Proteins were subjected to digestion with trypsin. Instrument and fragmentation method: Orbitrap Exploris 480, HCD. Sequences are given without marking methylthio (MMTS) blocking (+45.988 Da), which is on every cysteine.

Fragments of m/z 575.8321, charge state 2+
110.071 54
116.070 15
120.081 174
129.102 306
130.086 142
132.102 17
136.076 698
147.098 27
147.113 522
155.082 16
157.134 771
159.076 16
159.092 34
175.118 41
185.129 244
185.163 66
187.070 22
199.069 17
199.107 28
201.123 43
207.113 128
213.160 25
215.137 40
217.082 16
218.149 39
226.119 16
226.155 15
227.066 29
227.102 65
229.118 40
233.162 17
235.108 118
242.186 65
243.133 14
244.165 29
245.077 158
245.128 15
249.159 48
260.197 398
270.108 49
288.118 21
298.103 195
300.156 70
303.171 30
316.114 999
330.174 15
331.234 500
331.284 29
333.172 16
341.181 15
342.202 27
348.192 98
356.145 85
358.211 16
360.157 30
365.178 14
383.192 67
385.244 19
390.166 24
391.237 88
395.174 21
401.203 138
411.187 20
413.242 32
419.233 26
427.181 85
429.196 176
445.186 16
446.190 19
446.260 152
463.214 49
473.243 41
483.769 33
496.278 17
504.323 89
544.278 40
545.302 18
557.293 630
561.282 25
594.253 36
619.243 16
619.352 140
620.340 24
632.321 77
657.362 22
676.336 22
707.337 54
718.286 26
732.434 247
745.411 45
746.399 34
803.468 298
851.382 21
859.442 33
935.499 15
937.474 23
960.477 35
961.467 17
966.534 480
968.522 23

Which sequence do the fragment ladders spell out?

The precursor at m/z 575.8321 with charge 2+ has a neutral mass of 1149.650 Da.

y series, read from the C-terminus, starting from water plus a proton (19.018):
y1 147.113: +128.095 = K
y2 260.197: +113.084 = L/I
y3 391.237: +131.040 = M
y4 504.323: +113.086 = L/I
y5 619.352: +115.029 = D
y6 732.434: +113.082 = L/I
y7 803.468: +71.034 = A
y8 966.534: +163.066 = Y
Last y ion to MH+: 184.12 = a gap (could be A + L/I, in either order)

The b ladder begins at 1.007 (a proton) and is read from the N-terminus:
b2 185.129: +184.122 = a gap (could be A + L/I, in either order)
b3 348.192: +163.063 = Y
b4 419.233: +71.041 = A

So far the sequence reads (184.122 Da)YALDLMLK, with masses in place of the unread parts. I and L are not distinguished.

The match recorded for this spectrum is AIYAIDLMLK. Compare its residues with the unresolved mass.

184.122 Da is AI, whose residues add up to 184.121.
Peptide mass: 1149.647 Da (calculated).

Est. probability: 99%
Fragment ions: y1-H2O (129.10), y1-NH3 (130.09), immonium Y (136.08), y1 (147.11), a2 (157.13), b2 (185.13), internal ID-CO (201.12), internal YA-CO (207.11), internal ID (229.12), internal YA (235.11), y2-H2O (242.19), y2 (260.20), internal AID (300.16), internal IDL (342.20), b3 (348.19), internal DLM (360.16), y3 (391.24), internal AIDL (413.24), b4 (419.23), internal IDLM (473.24), y8++ (483.77), y4 (504.32), y5 (619.35), y6 (732.43), y7 (803.47), y8 (966.53)